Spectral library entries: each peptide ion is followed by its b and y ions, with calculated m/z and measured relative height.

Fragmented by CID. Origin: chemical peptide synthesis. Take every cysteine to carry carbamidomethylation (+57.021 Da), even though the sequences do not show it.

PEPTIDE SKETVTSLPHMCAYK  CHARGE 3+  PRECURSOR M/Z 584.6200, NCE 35
216.134	8	b2
310.176	17	y2
336.646	1	y5 2+
345.177	6	b3
367.190	1	b7 2+
381.213	3	y3
405.175	3	y6 2+
423.732	1	b8 2+
446.225	3	b4
453.702	30	y7 2+
472.258	1	b9 2+
510.244	5	y8 2+
541.244	11	y4
545.293	5	b5
553.760	9	y9 2+
604.284	21	y10 2+
606.308	2	b11 2+
646.341	3	b6
653.818	7	y11 2+
672.284	9	y5
686.323	3	b12 2+
704.342	33	y12 2+
721.842	5	b13 2+
733.373	4	b7
768.863	100	y13 2+
803.374	10	b14 2+
809.343	7	y6
846.457	6	b8
906.396	39	y7
1019.480	4	y8
1106.512	3	y9
1207.560	4	y10

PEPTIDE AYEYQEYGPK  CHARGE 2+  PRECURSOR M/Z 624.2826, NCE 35
235.108	42	b2
244.166	7	y2
297.150	1	y5 2+
301.187	25	y3
361.179	3	y6 2+
364.150	32	b3
442.711	3	y7 2+
464.250	26	y4
507.232	17	y8 2+
527.214	21	b4
588.764	29	y9 2+
593.293	88	y5
655.272	11	b5
721.352	46	y6
784.315	11	b6
884.415	100	y7
947.378	19	b7
1004.400	7	b8
1013.457	92	y8
1101.452	6	b9

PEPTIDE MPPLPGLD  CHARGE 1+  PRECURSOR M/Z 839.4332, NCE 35
247.129	2	y2
326.153	12	b3
401.203	100	y4
439.237	49	b4
514.287	1	y5
536.290	3	b5
593.312	7	b6
611.340	40	y6
706.396	59	b7
708.393	37	y7

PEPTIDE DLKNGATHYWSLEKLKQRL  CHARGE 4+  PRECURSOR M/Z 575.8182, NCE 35
229.118	4	b2
329.224	4	y5 2+
393.271	15	y6 2+
396.193	4	b10 3+
416.262	8	y3
419.214	12	b8 2+
471.256	2	b4
488.617	6	y11 3+
500.746	8	b9 2+
505.912	4	b13 3+
514.335	17	y8 2+
528.278	4	b5
534.303	23	y12 3+
544.357	12	y4
557.851	29	y9 2+
567.986	8	y13 3+
586.305	2	b15 3+
591.665	4	y14 3+
593.786	4	b10 2+
599.315	4	b6
610.672	19	y15 3+
629.004	6	b16 3+
637.302	12	b11 2+
648.687	100	y16 3+
650.890	54	y10 2+
657.441	12	y5
671.690	4	b17 3+
691.385	54	y17 3+
700.362	8	b7
723.724	12	b18 3+
729.080	8	y18 3+
732.422	65	y11 2+
758.365	8	b13 2+
785.536	4	y6
800.952	10	y12 2+
822.412	4	b14 2+
837.421	4	b8
851.475	8	y13 2+
915.505	4	y15 2+
972.526	6	y16 2+

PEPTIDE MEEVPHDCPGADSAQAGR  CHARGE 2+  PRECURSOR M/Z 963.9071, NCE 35
303.178	1	y3
390.133	4	b3
431.236	1	y4
489.201	3	b4
502.273	2	y5
576.726	2	b10 2+
589.305	21	y6
602.754	1	y12 2+
671.284	13	y13 2+
704.332	3	y7
719.810	100	y14 2+
723.313	7	b6
769.344	10	y15 2+
775.369	2	y8
812.822	3	b15 2+
832.391	5	y9
833.866	9	y16 2+
838.340	16	b7
876.851	1	b17 2+
929.444	44	y10
998.371	19	b8
1089.474	42	y11
1204.501	20	y12
1223.482	2	b11
1338.509	16	b12
1341.560	4	y13
1438.613	54	y14
1496.578	2	b14
1624.637	6	b15

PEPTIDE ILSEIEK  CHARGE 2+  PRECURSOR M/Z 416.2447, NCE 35
227.175	30	b2
276.155	1	y2
389.239	2	y3
518.282	1	y4
605.314	100	y5
685.377	1	b6
718.398	12	y6

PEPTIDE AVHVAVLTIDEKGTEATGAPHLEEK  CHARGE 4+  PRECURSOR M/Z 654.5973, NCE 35
259.645	3	y4 2+
276.155	19	y2
294.156	6	y8 3+
308.172	28	b3
328.174	6	y5 2+
376.701	38	y6 2+
396.242	3	b8 2+
405.198	3	y3
407.240	28	b4
412.219	6	y7 2+
428.214	6	y12 3+
440.730	12	y8 2+
452.784	6	b9 2+
478.277	16	b5
478.937	6	b14 3+
489.919	12	y14 3+
491.254	19	y9 2+
510.298	9	b10 2+
518.282	22	y4
521.951	6	b15 3+
526.772	41	y10 2+
532.934	28	y15 3+
545.630	6	b16 3+
571.276	16	y16 3+
577.346	28	b6
579.312	25	b17 3+
591.293	22	y11 2+
598.320	6	b18 3+
608.971	22	y17 3+
621.999	25	b19 3+
638.867	38	b12 2+
641.817	41	y12 2+
642.653	59	y18 3+
667.377	6	b13 2+
670.328	22	y13 2+
680.348	25	y19 3+
690.430	25	b7
700.036	12	b21 3+
713.371	12	y20 3+
717.901	9	b14 2+
734.376	22	y14 2+
737.050	81	y21 3+
752.394	100	y6
770.073	53	y22 3+
780.745	84	b23 3+
782.422	31	b15 2+
791.477	22	b8
798.897	12	y15 2+
815.759	50	y23 3+
817.941	25	b16 2+
823.431	12	y7
823.759	41	b24 3+
848.782	12	y24 3+
856.410	34	y16 2+
868.465	22	b17 2+
880.452	31	y8
896.976	19	b18 2+
904.561	6	b9
912.952	22	y17 2+
932.494	19	b19 2+
963.476	31	y18 2+
981.500	6	y9
1019.588	16	b10
1052.537	6	y10
1105.071	6	y21 2+
1106.092	6	b22 2+
1148.631	6	b11

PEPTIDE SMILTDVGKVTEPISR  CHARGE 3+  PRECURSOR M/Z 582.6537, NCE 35
219.080	14	b2
236.648	5	y4 2+
262.151	2	y2
332.164	12	b3
351.693	4	y6 2+
375.235	2	y3
401.227	2	y7 2+
445.248	7	b4
465.274	3	y8 2+
472.288	40	y4
473.257	14	b9 2+
493.785	8	y9 2+
522.792	9	b10 2+
543.319	5	y10 2+
546.296	5	b5
573.315	14	b11 2+
600.833	9	y11 2+
601.330	20	y5
637.837	12	b12 2+
651.357	29	y12 2+
661.323	4	b6
686.363	1	b13 2+
702.378	15	y6
707.899	53	y13 2+
742.905	3	b14 2+
760.391	6	b7
764.441	100	y14 2+
801.446	3	y7
817.412	2	b8
945.507	5	b9
1044.576	5	b10
1145.623	1	b11
1274.666	3	b12

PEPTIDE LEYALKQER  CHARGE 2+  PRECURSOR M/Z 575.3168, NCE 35
175.119	3	y1
243.134	13	b2
304.162	4	y2
337.203	4	y5 2+
372.722	4	y6 2+
406.197	8	b3
432.220	23	y3
454.253	100	y7 2+
477.234	9	b4
518.775	16	y8 2+
560.315	35	y4
590.318	4	b5
673.399	30	y5
744.436	26	y6
846.472	2	b7
907.500	29	y7
975.515	4	b8
1036.542	1	y8

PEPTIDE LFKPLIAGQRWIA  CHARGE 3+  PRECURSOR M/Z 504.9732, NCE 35
203.139	2	y2
261.160	2	b2
300.199	2	b5 2+
356.741	6	b6 2+
365.703	5	y6 2+
389.255	2	b3
392.260	11	b7 2+
401.222	11	y7 2+
420.771	4	b8 2+
457.764	1	y8 2+
484.800	3	b9 2+
545.319	3	y4
562.832	9	y10 2+
599.392	3	b5
626.880	12	y11 2+
655.890	66	b11 2+
673.378	5	y5
700.414	5	y12 2+
712.476	100	b6
730.399	11	y6
783.513	4	b7
801.437	5	y7

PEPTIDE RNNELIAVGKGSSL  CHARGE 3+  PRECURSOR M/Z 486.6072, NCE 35
219.134	4	y2
314.164	5	b5 2+
324.190	9	y7 2+
359.708	22	y8 2+
363.187	2	y4
370.706	23	b6 2+
406.225	51	b7 2+
416.250	9	y9 2+
455.759	100	b8 2+
514.237	3	b4
548.304	74	y6
620.344	15	b12 2+
627.321	17	b5
647.372	23	y7
663.860	17	b13 2+
718.409	21	y8
740.405	14	b6
811.442	15	b7
831.493	2	y9
910.510	1	b8